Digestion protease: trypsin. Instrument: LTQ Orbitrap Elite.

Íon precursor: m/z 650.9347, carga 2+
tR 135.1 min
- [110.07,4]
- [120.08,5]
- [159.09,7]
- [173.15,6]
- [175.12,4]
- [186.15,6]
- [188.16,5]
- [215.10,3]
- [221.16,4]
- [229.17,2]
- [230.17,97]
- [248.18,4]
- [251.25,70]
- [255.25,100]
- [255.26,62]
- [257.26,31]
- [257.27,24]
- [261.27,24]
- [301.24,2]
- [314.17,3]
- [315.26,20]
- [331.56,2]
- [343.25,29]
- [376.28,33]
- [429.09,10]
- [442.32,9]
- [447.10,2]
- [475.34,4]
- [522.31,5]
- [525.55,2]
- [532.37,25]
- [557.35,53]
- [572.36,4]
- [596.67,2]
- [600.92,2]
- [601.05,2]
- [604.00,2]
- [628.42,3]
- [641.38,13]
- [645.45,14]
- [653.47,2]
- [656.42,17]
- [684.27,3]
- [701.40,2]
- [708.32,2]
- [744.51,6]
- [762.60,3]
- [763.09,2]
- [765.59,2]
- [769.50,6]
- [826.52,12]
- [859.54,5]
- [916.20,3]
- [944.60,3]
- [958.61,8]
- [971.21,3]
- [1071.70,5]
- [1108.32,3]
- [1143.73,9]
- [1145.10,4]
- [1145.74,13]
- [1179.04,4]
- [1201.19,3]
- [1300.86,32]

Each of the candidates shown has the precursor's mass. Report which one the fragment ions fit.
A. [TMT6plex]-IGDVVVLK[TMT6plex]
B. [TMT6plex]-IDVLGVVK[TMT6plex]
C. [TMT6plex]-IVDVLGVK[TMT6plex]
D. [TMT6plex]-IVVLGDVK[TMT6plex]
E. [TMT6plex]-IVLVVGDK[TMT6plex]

Answer C: [TMT6plex]-IVDVLGVK[TMT6plex].

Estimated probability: 99%
Explained peaks: {"230.17": "tag ion", "557.35": "b3", "376.28": "y1", "1300.86": "parent", "343.25": "b1", "532.37": "y3", "315.26": "a1", "656.42": "b4", "645.45": "y4", "826.52": "b6", "442.32": "b2", "958.61": "y7", "769.50": "b5", "744.51": "y5", "859.54": "y6", "475.34": "y2", "314.17": "internal VDV", "628.42": "y4-NH3"}